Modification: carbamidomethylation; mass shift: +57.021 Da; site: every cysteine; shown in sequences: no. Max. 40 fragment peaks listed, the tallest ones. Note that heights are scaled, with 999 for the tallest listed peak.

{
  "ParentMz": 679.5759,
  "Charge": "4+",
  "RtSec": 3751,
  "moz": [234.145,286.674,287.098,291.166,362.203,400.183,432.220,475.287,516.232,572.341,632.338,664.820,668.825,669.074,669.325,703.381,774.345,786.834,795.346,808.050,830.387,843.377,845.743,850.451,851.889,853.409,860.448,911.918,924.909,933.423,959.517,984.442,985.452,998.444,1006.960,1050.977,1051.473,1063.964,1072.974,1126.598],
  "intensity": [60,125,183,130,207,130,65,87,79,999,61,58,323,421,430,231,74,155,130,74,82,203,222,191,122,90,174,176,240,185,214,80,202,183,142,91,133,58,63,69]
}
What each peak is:
y2	234.145
y3	291.166
y4	362.203
y5	475.287
y6	572.341
y6++	286.674
y7	703.381
y8	850.451
y10	1126.598
y21+++	808.050
y22+++	845.743
b13++	795.346
b14++	851.889
b15++	933.423
b16++	1006.960
b13-NH3++	786.834
b14-NH3++	843.377
b15-NH3++	924.909
b16-NH3++	998.444
b17-NH3++	1063.964
Best hit: [+43.0058]-HLDRGYNSCARTDLYFMPLAGSK
ID confidence: 99%
Not ruled out: -
Modified residues: carbamylation on the N-terminus; Formula: C117H179N35O36S2; Calculated monoisotopic mass: 2714.2693 Da; Precursor mass error: +1.9 ppm; Bond coverage: 11 of 22; Protein's organism: Homo sapiens; Measured neutral mass: 2714.274 Da; Order taken from the database: D3-D13, S22-K23

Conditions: Sample origin: Homo sapiens. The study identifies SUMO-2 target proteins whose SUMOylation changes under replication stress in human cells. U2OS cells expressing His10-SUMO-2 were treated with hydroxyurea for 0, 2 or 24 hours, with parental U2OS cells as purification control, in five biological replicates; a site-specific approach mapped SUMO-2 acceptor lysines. Recorded for this sample: strain: U2OS; treatment: untreated; time: 0 h; extract: His10-SUMO-2 conjugate purification (denaturing). Proteins were proteolysed with trypsin. Precursors were fragmented using HCD.